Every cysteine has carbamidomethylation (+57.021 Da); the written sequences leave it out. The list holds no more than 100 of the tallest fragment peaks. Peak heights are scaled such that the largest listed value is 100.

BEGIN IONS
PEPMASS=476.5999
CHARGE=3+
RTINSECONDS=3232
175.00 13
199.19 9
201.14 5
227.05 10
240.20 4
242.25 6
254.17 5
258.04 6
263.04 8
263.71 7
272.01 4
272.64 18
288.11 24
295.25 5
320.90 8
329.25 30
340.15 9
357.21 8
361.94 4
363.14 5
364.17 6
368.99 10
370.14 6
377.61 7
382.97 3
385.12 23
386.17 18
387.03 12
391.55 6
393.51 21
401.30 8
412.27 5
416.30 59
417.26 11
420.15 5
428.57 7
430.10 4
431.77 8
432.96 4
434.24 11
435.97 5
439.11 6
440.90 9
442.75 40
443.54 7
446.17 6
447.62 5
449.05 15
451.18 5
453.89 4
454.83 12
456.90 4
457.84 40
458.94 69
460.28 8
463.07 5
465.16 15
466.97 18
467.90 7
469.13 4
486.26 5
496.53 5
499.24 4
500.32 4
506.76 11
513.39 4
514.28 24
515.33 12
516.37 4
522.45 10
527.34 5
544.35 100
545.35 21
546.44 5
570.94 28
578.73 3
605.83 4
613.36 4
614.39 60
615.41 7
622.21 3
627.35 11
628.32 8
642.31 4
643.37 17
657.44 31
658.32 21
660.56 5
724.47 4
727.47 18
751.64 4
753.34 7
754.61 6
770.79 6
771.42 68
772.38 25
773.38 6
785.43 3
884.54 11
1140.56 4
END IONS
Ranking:
1. GTEQELILGLQAR, 0.40
2. GTEQELIGLLQAR, 0.25
The order of two neighbouring residues is in doubt.
Observed mass: 1426.778 Da
Assigned peaks (best match):
544.35 → y5
771.42 → b7
416.30 → b4
442.75 → b8^2+ or y8^2+
657.44 → y6
329.25 → y6^2+
570.94 → y10^2+
772.38 → b7 iso1
288.11 → b3
545.35 → y5 iso1
175.00 → y1
627.35 → b12^2+
417.26 → b4 iso1
506.76 → y9^2+
884.54 → b8
357.21 → y3-NH3

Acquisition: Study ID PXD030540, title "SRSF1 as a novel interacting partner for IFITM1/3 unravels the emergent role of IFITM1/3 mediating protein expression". The sample was obtained from Homo sapiens. The sample: strain: SiHa; material: cell lysate streptavidin pull-down eluate; time: 24 h after transfection; extract: streptavidin affinity purification; silac mix: SBP-IFITM1 pull-down vs SBP-empty vector pull-down. Digestion: trypsin. MS instrument: LTQ Orbitrap Elite | fragmentation: CID. Fragment tolerance: 0.5 m/z.